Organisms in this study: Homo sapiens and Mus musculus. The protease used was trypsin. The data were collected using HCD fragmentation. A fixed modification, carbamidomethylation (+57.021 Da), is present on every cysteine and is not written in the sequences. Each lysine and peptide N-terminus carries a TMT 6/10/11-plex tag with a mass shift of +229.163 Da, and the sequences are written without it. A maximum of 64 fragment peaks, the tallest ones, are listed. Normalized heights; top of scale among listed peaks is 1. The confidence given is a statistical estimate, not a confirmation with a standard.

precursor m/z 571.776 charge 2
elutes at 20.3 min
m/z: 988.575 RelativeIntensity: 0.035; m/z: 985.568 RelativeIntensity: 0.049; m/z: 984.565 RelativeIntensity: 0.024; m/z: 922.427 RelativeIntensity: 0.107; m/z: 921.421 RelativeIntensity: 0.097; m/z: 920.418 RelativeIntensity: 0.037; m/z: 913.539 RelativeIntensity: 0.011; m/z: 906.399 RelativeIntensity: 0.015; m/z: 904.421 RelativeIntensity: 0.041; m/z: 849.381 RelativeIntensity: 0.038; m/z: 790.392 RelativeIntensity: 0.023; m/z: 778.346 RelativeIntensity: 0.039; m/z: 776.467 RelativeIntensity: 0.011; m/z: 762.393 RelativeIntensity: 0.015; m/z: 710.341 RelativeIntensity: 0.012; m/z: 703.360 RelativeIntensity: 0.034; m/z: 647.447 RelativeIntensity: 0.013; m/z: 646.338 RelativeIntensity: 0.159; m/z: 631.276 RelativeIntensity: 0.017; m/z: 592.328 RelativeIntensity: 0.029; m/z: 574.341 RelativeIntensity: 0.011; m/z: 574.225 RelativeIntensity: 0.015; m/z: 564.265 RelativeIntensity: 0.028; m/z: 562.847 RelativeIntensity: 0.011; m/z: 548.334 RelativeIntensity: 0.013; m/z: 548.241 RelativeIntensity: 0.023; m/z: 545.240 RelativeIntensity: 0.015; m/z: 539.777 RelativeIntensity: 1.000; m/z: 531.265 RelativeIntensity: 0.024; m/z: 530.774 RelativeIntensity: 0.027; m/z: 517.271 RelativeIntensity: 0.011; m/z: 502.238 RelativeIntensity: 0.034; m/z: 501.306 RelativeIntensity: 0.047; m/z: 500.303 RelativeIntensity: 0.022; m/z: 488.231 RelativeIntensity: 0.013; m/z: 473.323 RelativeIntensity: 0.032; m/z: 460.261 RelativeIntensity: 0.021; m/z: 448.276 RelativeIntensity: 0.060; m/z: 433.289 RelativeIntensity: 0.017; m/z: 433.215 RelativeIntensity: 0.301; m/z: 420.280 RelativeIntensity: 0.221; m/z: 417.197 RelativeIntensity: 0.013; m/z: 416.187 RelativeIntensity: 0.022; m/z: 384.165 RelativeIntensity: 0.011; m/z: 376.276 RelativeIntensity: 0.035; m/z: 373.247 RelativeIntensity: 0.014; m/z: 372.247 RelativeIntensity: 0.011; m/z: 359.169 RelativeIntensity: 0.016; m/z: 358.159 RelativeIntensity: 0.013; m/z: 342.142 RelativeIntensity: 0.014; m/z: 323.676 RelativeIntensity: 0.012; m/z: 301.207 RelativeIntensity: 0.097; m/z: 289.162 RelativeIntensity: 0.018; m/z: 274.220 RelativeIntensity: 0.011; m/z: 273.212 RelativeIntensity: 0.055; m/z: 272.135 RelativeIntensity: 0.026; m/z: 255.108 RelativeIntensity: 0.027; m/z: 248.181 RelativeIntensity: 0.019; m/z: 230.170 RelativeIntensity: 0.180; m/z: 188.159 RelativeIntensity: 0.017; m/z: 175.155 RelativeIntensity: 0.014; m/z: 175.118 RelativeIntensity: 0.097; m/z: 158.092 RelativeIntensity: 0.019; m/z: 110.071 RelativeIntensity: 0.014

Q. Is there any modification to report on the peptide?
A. The answer is yes: oxidation on M3.

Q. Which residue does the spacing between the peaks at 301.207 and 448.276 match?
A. Gap 147.069: phenylalanine (F), residue mass 147.068.

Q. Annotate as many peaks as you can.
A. 158.092 -> y1-NH3, 175.118 -> y1, 230.170 -> tag ion, 272.135 -> y2-NH3, 273.212 -> a1, 289.162 -> y2, 301.207 -> b1, 359.169 -> y3-NH3, 416.187 -> y4-NH3, 420.280 -> a2, 433.215 -> y4, 448.276 -> b2, 539.777 -> precursor-CH4SO²⁺, 548.241 -> y5, 631.276 -> y6-CH4SO, 646.338 -> b4-CH4SO, 703.360 -> b5-CH4SO, 710.341 -> b4, 778.346 -> y7-CH4SO, 790.392 -> b6-CH4SO

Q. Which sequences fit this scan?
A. AFM[Oxidation]DGSNR
Est. probability: 0.99
Other possibilities: none found

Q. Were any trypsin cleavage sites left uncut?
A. Missed cleavages: none.

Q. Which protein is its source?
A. Low-density lipoprotein receptor-related protein 2 (LRP2, P98164, Homo sapiens), residues 541 to 548; the same sequence is also encoded elsewhere (other genes: 1).